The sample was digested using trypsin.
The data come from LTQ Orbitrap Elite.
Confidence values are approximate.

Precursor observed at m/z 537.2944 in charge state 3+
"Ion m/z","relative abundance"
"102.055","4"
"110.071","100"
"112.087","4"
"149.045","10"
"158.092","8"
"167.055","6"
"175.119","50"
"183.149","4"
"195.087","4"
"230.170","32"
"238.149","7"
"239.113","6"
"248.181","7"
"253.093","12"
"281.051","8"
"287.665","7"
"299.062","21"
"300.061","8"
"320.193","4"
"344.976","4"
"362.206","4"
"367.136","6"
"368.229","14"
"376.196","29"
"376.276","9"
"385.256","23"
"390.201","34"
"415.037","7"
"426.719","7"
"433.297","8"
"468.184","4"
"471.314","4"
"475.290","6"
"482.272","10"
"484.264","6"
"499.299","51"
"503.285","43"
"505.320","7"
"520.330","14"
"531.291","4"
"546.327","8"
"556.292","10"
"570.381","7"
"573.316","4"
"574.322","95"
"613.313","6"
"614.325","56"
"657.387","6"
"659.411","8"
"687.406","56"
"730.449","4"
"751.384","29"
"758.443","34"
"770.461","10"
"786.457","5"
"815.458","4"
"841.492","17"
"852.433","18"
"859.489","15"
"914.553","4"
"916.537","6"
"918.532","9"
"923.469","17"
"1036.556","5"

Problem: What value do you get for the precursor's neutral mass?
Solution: A neutral mass of 1608.861 Da follows from (m/z − 1.00728) × 3.

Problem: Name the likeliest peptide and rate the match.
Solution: (tmt)-C(cam)LALATHDNPLR (very strong)

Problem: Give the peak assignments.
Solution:
imm. H 110.071
imm. R-NH3 112.087
y1-NH3 158.092
y1 175.119
cleaved tag 230.170
internal-TH 239.113
internal-HD 253.093
a1 362.206
internal-HDN 367.136
y3-NH3 368.229
y6^2+ 376.196
y3 385.256
b1 390.201
y7^2+ 426.719
internal-THDN 468.184
a2 475.290
y4-NH3 482.272
y4 499.299
b2 503.285
prec-H2O^3+ 531.291
a3 546.327
b8^2+ 556.292
b3 574.322
b9^2+ 613.313
y5 614.325
a4 659.411
b4 687.406
a5 730.449
y6 751.384
b5 758.443
y7 852.433
b6 859.489
y8 923.469
y9 1036.556